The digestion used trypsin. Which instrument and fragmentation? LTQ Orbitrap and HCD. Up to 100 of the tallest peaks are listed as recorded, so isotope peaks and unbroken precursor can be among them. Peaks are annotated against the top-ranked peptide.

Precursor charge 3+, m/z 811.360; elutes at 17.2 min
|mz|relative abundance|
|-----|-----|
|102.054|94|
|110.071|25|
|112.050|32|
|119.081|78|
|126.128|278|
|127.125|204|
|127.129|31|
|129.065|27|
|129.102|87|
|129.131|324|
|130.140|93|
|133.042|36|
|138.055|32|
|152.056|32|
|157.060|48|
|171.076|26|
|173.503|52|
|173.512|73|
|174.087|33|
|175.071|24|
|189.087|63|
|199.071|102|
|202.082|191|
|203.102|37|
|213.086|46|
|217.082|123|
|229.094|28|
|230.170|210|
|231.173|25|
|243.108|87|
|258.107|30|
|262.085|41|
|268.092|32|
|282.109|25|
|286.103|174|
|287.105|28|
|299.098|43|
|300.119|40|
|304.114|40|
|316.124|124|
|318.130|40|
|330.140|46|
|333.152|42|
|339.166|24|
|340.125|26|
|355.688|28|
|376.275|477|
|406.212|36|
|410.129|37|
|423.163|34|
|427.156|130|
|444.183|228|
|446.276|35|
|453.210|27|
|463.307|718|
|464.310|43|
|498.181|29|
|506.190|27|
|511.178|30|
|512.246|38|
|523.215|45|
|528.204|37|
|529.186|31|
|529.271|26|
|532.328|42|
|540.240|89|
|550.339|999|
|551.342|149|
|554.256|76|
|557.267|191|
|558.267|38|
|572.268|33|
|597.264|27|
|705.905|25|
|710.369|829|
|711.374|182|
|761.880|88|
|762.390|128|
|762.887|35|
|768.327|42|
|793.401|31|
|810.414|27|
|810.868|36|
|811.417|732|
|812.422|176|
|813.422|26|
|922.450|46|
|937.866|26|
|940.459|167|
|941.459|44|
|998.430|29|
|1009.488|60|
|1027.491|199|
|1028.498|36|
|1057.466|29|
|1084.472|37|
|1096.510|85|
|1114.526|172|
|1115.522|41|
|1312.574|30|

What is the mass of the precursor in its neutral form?
From (m/z − 1.00728) × 3 we get 2431.058 Da.

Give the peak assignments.
y1 at 376.275; y2 at 463.307; y3 at 550.339; y4 at 710.369; y4^2+ at 355.688; y5^2+ at 406.212; y6 at 940.459; y7 at 1027.491; y8 at 1114.526; b2 at 202.082; b3 at 316.124; b4 at 444.183; b5 at 557.267; y2-17 at 446.276; y3-18 at 532.328; y5-18 at 793.401; y6-18 at 922.450; y7-18 at 1009.488; y8-18 at 1096.510; b3-17 at 299.098; b4-17 at 427.156; b5-17 at 540.240; b6-17 at 597.264; b8-17 at 768.327; b11-18 at 1084.472; a2 at 174.087; a5 at 529.271; int(SS-18) at 157.060; int(SS) at 175.071; int(ES-28) at 189.087; int(ES-18) at 199.071; int(ES) at 217.082; int(GGN) at 229.094; int(NQ) at 243.108; int(TC[Carbamidomethyl]) at 262.085; int(ESS-18) at 286.103; int(TES-18) at 300.119; int(ESS) at 304.114; int(TES) at 318.130; int(SNQ) at 330.140; immonium E at 102.054; immonium C(cam) at 133.042; intact tag at 230.170; tag reporter at 126.128; tag reporter at 127.125; tag reporter at 127.129; tag reporter at 129.131; tag reporter at 130.140; intact tag isotope at 231.173; int(ESS-18) isotope at 287.105; y2 isotope at 464.310; y3 isotope at 551.342; b5 isotope at 558.267; y4 isotope at 711.374; y6 isotope at 941.459; y7 isotope at 1028.498; y8 isotope at 1115.522

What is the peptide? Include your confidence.
NSNQLGGNTESSESSETC[Carbamidomethyl]SSK[TMT6plex] (confidence 99%)

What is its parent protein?
CCR4-NOT transcription complex subunit 10 (CNOT10, Q9H9A5), residues 487 to 507.